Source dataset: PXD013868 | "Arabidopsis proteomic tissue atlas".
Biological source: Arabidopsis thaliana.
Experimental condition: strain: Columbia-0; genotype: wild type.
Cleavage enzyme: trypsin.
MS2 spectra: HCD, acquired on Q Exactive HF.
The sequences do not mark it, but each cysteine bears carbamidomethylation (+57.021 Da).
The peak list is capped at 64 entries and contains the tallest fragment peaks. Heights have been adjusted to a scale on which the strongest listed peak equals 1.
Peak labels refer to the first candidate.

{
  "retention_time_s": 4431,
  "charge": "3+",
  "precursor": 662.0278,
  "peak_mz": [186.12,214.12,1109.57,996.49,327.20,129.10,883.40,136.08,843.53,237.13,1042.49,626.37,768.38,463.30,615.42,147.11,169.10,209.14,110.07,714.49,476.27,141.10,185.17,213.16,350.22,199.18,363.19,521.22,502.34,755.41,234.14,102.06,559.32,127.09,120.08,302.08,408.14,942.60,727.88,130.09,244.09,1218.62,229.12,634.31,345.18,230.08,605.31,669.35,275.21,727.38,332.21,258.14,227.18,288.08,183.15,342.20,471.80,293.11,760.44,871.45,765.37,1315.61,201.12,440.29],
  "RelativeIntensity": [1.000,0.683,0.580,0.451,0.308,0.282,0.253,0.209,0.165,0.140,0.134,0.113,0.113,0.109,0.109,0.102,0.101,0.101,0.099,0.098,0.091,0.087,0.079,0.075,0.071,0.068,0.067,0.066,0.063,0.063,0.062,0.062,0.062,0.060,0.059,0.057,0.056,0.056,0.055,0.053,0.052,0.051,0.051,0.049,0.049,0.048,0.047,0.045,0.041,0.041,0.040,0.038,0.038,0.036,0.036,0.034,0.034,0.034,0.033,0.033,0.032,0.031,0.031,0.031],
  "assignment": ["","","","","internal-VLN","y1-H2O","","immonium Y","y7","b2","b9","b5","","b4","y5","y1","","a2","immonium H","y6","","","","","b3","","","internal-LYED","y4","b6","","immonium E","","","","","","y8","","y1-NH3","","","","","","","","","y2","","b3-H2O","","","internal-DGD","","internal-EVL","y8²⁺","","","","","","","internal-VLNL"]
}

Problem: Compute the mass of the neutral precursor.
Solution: 1983.062 Da, where the mass equals 3 times (m/z − 1.00728).

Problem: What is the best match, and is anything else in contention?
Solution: HVILYEDGDVEVLNLKK, probability 99%

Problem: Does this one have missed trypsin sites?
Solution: The number of missed sites is 1: after K16.

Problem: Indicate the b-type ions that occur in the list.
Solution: b2, b3, b4, b5, b6 and b9.

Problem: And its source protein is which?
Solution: Sister chromatid cohesion protein PDS5 homolog A (PDS5A, B6EUB3), residues 1397 to 1413 (not unique: other genes encoding it, 4).